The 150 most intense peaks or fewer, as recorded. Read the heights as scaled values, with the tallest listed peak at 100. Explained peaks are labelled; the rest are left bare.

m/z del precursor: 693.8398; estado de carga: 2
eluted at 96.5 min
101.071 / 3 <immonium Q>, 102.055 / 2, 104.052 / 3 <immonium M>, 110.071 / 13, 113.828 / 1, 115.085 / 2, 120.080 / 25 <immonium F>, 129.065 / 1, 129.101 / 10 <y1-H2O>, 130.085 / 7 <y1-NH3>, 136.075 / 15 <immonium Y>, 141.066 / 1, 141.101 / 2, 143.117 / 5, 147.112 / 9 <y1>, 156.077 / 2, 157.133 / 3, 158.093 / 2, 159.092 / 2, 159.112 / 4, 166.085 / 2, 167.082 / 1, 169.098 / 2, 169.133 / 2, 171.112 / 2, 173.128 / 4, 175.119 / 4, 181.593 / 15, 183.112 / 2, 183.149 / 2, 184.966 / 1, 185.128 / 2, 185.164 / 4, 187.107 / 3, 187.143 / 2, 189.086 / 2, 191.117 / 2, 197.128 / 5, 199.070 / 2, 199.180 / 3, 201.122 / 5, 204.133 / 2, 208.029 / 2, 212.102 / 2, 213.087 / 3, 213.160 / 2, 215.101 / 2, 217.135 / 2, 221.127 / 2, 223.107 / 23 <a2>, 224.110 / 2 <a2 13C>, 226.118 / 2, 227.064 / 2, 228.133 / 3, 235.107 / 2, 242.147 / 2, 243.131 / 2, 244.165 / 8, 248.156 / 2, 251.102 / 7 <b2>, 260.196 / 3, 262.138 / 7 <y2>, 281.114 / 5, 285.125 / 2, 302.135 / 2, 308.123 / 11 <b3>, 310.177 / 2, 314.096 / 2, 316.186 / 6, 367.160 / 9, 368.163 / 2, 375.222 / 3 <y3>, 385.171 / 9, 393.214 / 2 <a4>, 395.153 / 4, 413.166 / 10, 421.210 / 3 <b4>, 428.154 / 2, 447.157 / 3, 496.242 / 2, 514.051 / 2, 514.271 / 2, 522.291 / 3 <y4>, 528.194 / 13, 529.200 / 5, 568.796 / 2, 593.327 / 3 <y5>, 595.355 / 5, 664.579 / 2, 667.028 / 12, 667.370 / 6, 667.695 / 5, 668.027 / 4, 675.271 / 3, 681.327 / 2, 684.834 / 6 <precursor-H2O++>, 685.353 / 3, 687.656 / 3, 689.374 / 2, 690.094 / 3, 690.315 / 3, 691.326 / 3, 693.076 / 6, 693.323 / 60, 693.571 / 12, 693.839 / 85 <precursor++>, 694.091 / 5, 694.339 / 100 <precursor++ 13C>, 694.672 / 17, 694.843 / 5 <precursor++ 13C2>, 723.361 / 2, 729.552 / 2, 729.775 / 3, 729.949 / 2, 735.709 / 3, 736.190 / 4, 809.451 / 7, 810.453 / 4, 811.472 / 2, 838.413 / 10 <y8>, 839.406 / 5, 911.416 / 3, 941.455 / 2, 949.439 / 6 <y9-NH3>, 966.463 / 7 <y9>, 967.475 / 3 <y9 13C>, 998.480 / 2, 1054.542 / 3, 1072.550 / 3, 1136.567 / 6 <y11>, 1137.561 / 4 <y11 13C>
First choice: SYGLQGGMAFLDK
Confidence: 0.99
PTMs: none
Monoisotopic mass: 1385.6649 Da
Precursor mass error: +0.1 ppm
Matched intensity: 46%
Bond coverage: 9 of 12
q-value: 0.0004
Protein: Atlastin-3 (ATL3, Q6DD88)
Residues: 222-234
Protein's organism: Homo sapiens
Neutral mass: 1385.665 Da
Cleavage: one end was not made by the enzyme
Order not fixed by the main ion series: S1-Y2, G6-M8

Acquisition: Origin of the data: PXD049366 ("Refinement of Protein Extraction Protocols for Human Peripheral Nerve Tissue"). The analysed material came from Homo sapiens. Recorded for this sample: material: sural nerve tissue, fresh frozen; extract: RIPA buffer then 8 M urea, Bullet Blender; dose: 10000 µg tissue. Cleaved with trypsin. Setup: Orbitrap Eclipse, HCD.